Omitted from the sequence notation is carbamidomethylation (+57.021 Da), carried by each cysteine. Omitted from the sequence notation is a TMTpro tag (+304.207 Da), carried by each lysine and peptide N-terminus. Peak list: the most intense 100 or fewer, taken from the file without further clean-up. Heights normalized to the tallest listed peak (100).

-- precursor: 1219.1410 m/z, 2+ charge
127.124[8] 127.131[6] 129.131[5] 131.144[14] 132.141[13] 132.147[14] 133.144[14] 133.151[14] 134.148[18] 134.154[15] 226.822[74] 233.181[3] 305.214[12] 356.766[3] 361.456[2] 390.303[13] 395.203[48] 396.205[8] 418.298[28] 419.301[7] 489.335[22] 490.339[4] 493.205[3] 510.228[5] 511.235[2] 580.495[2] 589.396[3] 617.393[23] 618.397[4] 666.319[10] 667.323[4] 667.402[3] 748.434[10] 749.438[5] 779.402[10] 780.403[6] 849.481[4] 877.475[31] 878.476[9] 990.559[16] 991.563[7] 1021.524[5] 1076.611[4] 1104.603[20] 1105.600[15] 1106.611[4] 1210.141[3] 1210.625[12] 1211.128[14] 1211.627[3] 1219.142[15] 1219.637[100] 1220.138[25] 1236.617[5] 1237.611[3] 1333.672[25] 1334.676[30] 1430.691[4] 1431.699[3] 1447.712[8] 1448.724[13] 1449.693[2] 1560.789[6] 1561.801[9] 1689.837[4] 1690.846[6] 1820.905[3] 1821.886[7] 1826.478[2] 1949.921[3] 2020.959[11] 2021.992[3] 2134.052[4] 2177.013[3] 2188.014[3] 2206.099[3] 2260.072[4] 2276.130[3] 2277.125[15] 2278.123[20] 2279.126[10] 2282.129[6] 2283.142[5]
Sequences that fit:
- LAQMEINPGGTLELGVDYGR, 99%
Chemical formula: C100[13C]7H174N26[15N]2O34S; Monoisotopic mass: 2436.2644 Da; Error: +1.3 ppm; Intensity explained: 66%; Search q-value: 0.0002; Measured neutral mass: 2436.267 Da
Peak assignments: 127.124 tag reporter, 127.131 tag reporter, 129.131 tag reporter, 131.144 tag reporter, 132.141 tag reporter, 132.147 tag reporter, 133.144 tag reporter, 133.151 tag reporter, 134.148 tag reporter, 134.154 tag reporter, 305.214 intact tag, 390.303 a1, 395.203 y3, 396.205 y3 isotope, 418.298 b1, 419.301 b1 isotope, 489.335 b2, 490.339 b2 isotope, 493.205 y4-17, 510.228 y4, 511.235 y4 isotope, 589.396 a3, 617.393 b3, 618.397 b3 isotope, 666.319 y6, 667.323 y6 isotope, 748.434 b4, 749.438 b4 isotope, 779.402 y7, 780.403 y7 isotope, 849.481 a5, 877.475 b5, 878.476 b5 isotope, 990.559 b6, 991.563 b6 isotope, 1021.524 y9, 1076.611 a7, 1104.603 b7, 1105.600 b7 isotope, 1106.611 b7 2nd isotope, 1210.141 precursor-18^2+, 1210.625 precursor-17^2+, 1211.128 precursor-17^2+ isotope, 1211.627 precursor-17^2+ 2nd isotope, 1219.142 precursor^2+, 1236.617 y12, 1237.611 y12 isotope, 1333.672 y13, 1334.676 y13 isotope, 1430.691 y14-17, 1431.699 y14-17 isotope, 1447.712 y14, 1448.724 y14 isotope, 1560.789 y15, 1561.801 y15 isotope, 1689.837 y16, 1690.846 y16 isotope

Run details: The proteins were cleaved with trypsin. Measured on Orbitrap Fusion Lumos.